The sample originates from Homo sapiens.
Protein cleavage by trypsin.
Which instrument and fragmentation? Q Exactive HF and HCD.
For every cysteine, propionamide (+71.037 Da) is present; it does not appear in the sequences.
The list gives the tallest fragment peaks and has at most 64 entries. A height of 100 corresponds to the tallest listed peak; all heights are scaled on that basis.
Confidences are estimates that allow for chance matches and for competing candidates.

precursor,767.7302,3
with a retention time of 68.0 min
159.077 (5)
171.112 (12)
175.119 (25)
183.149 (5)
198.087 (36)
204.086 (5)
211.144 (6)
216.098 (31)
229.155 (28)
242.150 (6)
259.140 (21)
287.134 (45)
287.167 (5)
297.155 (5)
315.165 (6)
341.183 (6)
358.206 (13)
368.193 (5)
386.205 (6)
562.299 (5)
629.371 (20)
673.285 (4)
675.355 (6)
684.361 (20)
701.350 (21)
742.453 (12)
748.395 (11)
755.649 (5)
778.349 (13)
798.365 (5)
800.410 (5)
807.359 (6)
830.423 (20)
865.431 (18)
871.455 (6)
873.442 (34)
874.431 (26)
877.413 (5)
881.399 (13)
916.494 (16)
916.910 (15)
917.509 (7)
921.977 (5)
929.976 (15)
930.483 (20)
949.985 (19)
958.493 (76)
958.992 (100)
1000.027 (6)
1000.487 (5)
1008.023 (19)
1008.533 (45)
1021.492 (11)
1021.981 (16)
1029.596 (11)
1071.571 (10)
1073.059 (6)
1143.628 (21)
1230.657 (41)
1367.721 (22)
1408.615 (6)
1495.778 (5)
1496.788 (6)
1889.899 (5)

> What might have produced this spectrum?
ASGAVGLSYGAHSNLCINQLVR (99%)

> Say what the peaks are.
b2 at 159.08; int AV at 171.11; y1 at 175.12; b3-H2O at 198.09; b3 at 216.10; int QL at 242.15; a4 at 259.14; b4 at 287.13; int SNL-H2O at 297.16; int SNL at 315.17; a5 at 358.21; b5-H2O at 368.19; b5 at 386.21; y5 at 629.37; y11-H2O++ at 675.36; y11++ at 684.36; y6 at 742.45; y13++ at 748.40; y15++ at 873.44; y7 at 916.49; y16++ at 929.98; y16++ isotope at 930.48; y17-NH3++ at 949.99; y17++ at 958.49; y17++ isotope at 958.99; y18++ at 1008.02; y18++ isotope at 1008.53; y8 at 1029.60; y9 at 1143.63; y10 at 1230.66; y11 at 1367.72; y13 at 1495.78; y13 isotope at 1496.79